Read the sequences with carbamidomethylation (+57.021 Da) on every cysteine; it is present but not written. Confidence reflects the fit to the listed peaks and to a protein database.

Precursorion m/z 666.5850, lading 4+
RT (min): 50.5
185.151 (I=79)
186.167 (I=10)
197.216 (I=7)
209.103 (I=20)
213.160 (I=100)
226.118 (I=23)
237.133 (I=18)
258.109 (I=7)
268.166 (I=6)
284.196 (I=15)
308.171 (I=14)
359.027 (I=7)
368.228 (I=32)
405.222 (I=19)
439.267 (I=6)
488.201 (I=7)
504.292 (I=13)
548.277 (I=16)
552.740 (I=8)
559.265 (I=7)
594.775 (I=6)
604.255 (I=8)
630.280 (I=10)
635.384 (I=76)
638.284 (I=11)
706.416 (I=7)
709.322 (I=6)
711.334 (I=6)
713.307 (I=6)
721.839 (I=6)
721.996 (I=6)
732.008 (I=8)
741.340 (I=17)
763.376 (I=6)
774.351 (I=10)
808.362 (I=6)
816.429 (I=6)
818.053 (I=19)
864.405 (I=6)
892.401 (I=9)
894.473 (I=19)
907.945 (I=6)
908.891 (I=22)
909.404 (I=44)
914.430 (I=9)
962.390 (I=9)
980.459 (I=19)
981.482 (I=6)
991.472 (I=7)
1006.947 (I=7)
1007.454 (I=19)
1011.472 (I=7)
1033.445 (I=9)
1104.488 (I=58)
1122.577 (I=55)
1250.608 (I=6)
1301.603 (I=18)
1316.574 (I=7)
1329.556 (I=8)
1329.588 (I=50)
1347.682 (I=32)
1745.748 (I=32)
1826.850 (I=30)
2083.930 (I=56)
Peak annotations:
| m/z | ion |
|---|---|
| 213.16 | b2 |
| 226.12 | internal-PGA |
| 258.11 | internal-AAD |
| 268.17 | internal-APV |
| 284.20 | b3 |
| 308.17 | internal-VAH |
| 368.23 | y3 |
| 405.22 | internal-PVAH |
| 439.27 | y4 |
| 488.20 | internal-PMGMA |
| 504.29 | internal-PVAHV |
| 635.38 | y6 |
| 706.42 | y7 |
| 709.32 | b23^3 |
| 732.01 | y23^3 |
| 894.47 | y9 |
| 1011.47 | y21^2 |
| 1122.58 | y11 |
| 1250.61 | y13 |
| 1347.68 | y14 |
| 1826.85 | b20 |
Suggested sequence: VLAADATAHANSGHPGAPMGMAPVAHVL, 0.90
PTMs: none
Elemental formula: C115H183N35O34S2
Backbone bonds with an ion: 14 of 27
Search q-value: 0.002
Organism: Sordaria macrospora
Neutral mass: 2662.311 Da
Termini: one end was not made by the enzyme
Order not shown by the fragments: V1-L2, A4-D5, A6-T7, A8-H14, G16-A17, P18-M19, H26-L28

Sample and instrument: The sample originates from Sordaria macrospora. Sample details: strain: R19027 (wild type); genotype: wild type; genome: PRJNA391581; material: mycelium; time: 7 days; medium: BMM liquid medium; method: trypsin digestion, pH 8. For digestion, trypsin was used.